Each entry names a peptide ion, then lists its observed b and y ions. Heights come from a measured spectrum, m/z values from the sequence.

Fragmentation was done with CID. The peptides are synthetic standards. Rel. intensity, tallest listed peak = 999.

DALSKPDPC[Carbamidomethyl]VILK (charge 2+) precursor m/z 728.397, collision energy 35
[260.197,30] = y2+
[300.155,87] = b3+
[306.671,2] = b6++
[364.185,1] = b7++
[365.220,2] = y6++
[373.281,49] = y3+
[387.187,152] = b4+
[412.711,2] = b8++
[422.733,1] = y7++
[471.260,36] = y8++
[472.349,23] = y4+
[492.726,21] = b9++
[515.282,36] = b5+
[535.307,63] = y9++
[542.261,27] = b10++
[578.823,92] = y10++
[598.803,30] = b11++
[612.335,38] = b6+
[632.380,9] = y5+
[635.365,65] = y11++
[655.345,11] = b12++
[670.884,189] = y12++
[824.415,5] = b8+
[844.460,20] = y7+
[941.512,999] = y8+
[984.445,17] = b9+
[1069.607,58] = y9+
[1083.514,62] = b10+
[1156.639,75] = y10+
[1196.598,76] = b11+
[1269.724,3] = y11+
[1309.682,42] = b12+

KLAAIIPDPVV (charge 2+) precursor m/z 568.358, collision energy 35
[217.155,13] = y2+
[242.186,4] = b2+
[249.176,2] = b5++
[313.223,7] = b3+
[314.207,79] = y3+
[354.244,2] = b7++
[384.261,18] = b4+
[411.758,4] = b8++
[429.234,12] = y4+
[460.284,356] = b9++
[497.345,999] = b5+
[509.818,737] = b10++
[526.287,548] = y5+
[610.429,619] = b6+
[639.371,798] = y6+
[707.481,11] = b7+
[752.455,14] = y7+
[822.508,138] = b8+
[823.492,61] = y8+
[894.529,3] = y9+
[919.561,60] = b9+
[1007.614,2] = y10+
[1018.630,73] = b10+

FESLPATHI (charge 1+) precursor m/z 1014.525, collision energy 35
[364.150,13] = b3+
[370.208,80] = y3+
[441.246,21] = y4+
[477.234,8] = b4+
[538.298,999] = y5+
[574.287,1] = b5+
[645.324,11] = b6+
[651.382,83] = y6+
[738.414,280] = y7+
[746.372,43] = b7+
[867.457,18] = y8+
[883.431,429] = b8+

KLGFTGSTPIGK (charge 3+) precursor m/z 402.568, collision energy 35
[147.113,6] = y1+
[150.108,1] = b3++
[159.113,7] = y3++
[204.134,22] = y2+
[207.639,71] = y4++
[242.186,9] = b2+
[258.163,13] = y5++
[274.166,26] = b5++
[299.208,7] = b3+
[301.679,26] = y6++
[302.676,22] = b6++
[317.218,11] = y3+
[330.190,29] = y7++
[346.192,28] = b7++
[380.714,26] = y8++
[396.716,999] = b8++
[414.271,190] = y4+
[445.243,8] = b9++
[446.276,30] = b4+
[454.248,8] = y9++
[482.759,8] = y10++
[501.785,17] = b10++
[515.319,33] = y5+
[530.295,43] = b11++
[539.301,9] = y11++
[547.324,48] = b5+
[602.351,41] = y6+
[604.345,23] = b6+
[659.372,22] = y7+
[691.377,14] = b7+
[792.425,13] = b8+

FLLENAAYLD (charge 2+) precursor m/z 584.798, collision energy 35
[247.129,306] = y2+
[261.160,15] = b2+
[374.244,30] = b3+
[410.192,282] = y3+
[481.229,175] = y4+
[503.286,137] = b4+
[552.266,124] = y5+
[617.329,57] = b5+
[666.309,80] = y6+
[688.366,169] = b6+
[759.404,316] = b7+
[795.352,48] = y7+
[908.436,14] = y8+
[922.467,999] = b8+
[1021.520,5] = y9+
[1035.551,186] = b9+

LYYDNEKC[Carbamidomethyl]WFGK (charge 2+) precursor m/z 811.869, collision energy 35
[277.155,83] = b2+
[351.203,124] = y3+
[440.218,12] = b3+
[463.716,4] = b7++
[534.750,77] = y8++
[537.282,136] = y4+
[543.732,3] = b8++
[555.245,63] = b4+
[592.264,76] = y9++
[669.288,13] = b5+
[673.795,999] = y10++
[697.313,337] = y5+
[738.816,41] = b11++
[755.327,263] = y11++
[798.330,82] = b6+
[825.408,245] = y6+
[926.425,37] = b7+
[954.450,116] = y7+
[1068.493,284] = y8+
[1086.456,87] = b8+
[1183.520,272] = y9+
[1272.535,140] = b9+
[1346.583,306] = y10+
[1419.604,178] = b10+
[1476.625,50] = b11+
[1509.647,4] = y11+

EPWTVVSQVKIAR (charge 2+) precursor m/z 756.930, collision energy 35
[246.156,102] = y2+
[359.240,201] = y3+
[401.251,86] = y7++
[413.182,57] = b3+
[487.335,312] = y4+
[500.319,206] = y9++
[514.230,87] = b4+
[550.843,270] = y10++
[586.404,190] = y5+
[613.298,173] = b5+
[634.356,91] = b11++
[643.883,590] = y11++
[692.409,931] = y12++
[712.366,291] = b6+
[714.462,329] = y6+
[799.398,59] = b7+
[801.494,890] = y7+
[900.562,999] = y8+
[927.457,89] = b8+
[999.631,390] = y9+
[1026.526,135] = b9+
[1100.679,187] = y10+
[1154.620,55] = b10+
[1267.704,65] = b11+
[1286.758,30] = y11+
[1338.742,165] = b12+
[1383.811,13] = y12+

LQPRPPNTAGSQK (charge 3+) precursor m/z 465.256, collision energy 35
[138.089,1] = y2++
[147.113,1] = y1+
[242.150,123] = b2+
[248.156,1] = b4++
[275.171,1] = y2+
[296.158,1] = y6++
[345.208,1] = b6++
[402.230,2] = b7++
[419.225,2] = y4+
[450.233,4] = y9++
[452.754,6] = b8++
[488.272,1] = b9++
[490.262,1] = y5+
[495.304,1] = b4+
[528.283,4] = y10++
[560.299,1] = b11++
[576.810,999] = y11++
[592.357,1] = b5+
[624.328,4] = b12++
[640.839,4] = y12++
[689.409,1] = b6+
[705.353,1] = y7+
[802.405,2] = y8+
[899.458,1] = y9+
[904.500,1] = b8+

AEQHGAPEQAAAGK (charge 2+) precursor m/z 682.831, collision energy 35
[201.087,8] = b2+
[204.134,33] = y2+
[275.171,82] = y3+
[329.146,27] = b3+
[346.162,64] = b7++
[346.208,64] = y4+
[386.203,5] = y8++
[410.683,3] = b8++
[417.246,61] = y5+
[450.233,3] = y10++
[466.204,185] = b4+
[474.712,20] = b9++
[510.231,55] = b10++
[518.762,456] = y11++
[523.226,147] = b5+
[545.304,97] = y6+
[545.749,97] = b11++
[581.268,20] = b12++
[582.791,145] = y12++
[594.263,536] = b6+
[609.779,13] = b13++
[647.313,35] = y13++
[674.347,295] = y7+
[691.316,10] = b7+
[771.400,999] = y8+
[820.358,78] = b8+
[842.437,256] = y9+
[899.458,901] = y10+
[948.417,58] = b9+
[1019.454,86] = b10+
[1036.517,242] = y11+
[1090.491,146] = b11+
[1161.528,182] = b12+
[1164.576,6] = y12+
[1218.550,64] = b13+

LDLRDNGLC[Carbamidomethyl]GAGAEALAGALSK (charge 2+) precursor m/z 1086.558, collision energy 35
[342.202,1] = b3+
[347.229,7] = y3+
[418.266,6] = y4+
[475.287,26] = y5+
[498.303,10] = b4+
[546.325,25] = y6+
[558.306,1] = y13++
[593.288,4] = b11++
[613.330,25] = b5+
[638.322,8] = y14++
[657.317,7] = b13++
[659.409,15] = y7+
[694.864,4] = y15++
[721.838,8] = b14++
[723.375,7] = y16++
[727.373,9] = b6+
[730.446,39] = y8+
[757.357,12] = b15++
[780.396,11] = y17++
[784.395,14] = b7+
[813.899,10] = b16++
[837.909,6] = y18++
[849.417,11] = b17++
[859.488,20] = y9+
[877.928,5] = b18++
[897.479,17] = b8+
[913.447,14] = b19++
[915.960,8] = y19++
[930.525,20] = y10+
[969.989,12] = b20++
[972.502,999] = y20++
[987.547,44] = y11+
[1013.505,21] = b21++
[1057.510,24] = b9+
[1058.584,47] = y12+
[1114.531,12] = b10+
[1115.605,20] = y13+
[1185.568,40] = b11+
[1242.590,27] = b12+
[1275.636,30] = y14+
[1313.627,14] = b13+
[1388.720,7] = y15+
[1442.669,41] = b14+
[1445.742,16] = y16+
[1513.706,25] = b15+
[1559.785,59] = y17+
[1626.790,34] = b16+
[1674.812,12] = y18+
[1697.828,39] = b17+
[1754.849,13] = b18+
[1825.886,21] = b19+
[1830.913,1] = y19+
[1938.970,22] = b20+
[1943.997,1] = y20+

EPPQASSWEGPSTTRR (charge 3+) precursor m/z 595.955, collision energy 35
[175.119,1] = y1+
[216.638,4] = y3++
[227.103,16] = b2+
[267.161,3] = y4++
[324.155,1] = b3+
[331.220,1] = y2+
[359.204,26] = y6++
[387.714,158] = y7++
[432.268,3] = y3+
[452.214,47] = b4+
[452.236,47] = y8++
[523.251,5] = b5+
[533.315,6] = y4+
[545.275,123] = y9++
[588.791,265] = y10++
[610.283,4] = b6+
[620.347,2] = y5+
[632.307,999] = y11++
[667.826,637] = y12++
[697.315,1] = b7+
[717.400,1] = y6+
[731.855,116] = y13++
[774.422,3] = y7+
[780.382,756] = y14++
[806.374,3] = b15++
[828.908,3] = y15++
[883.394,1] = b8+
[903.464,1] = y8+
[1012.437,2] = b9+
[1069.458,1] = b10+
[1089.544,1] = y9+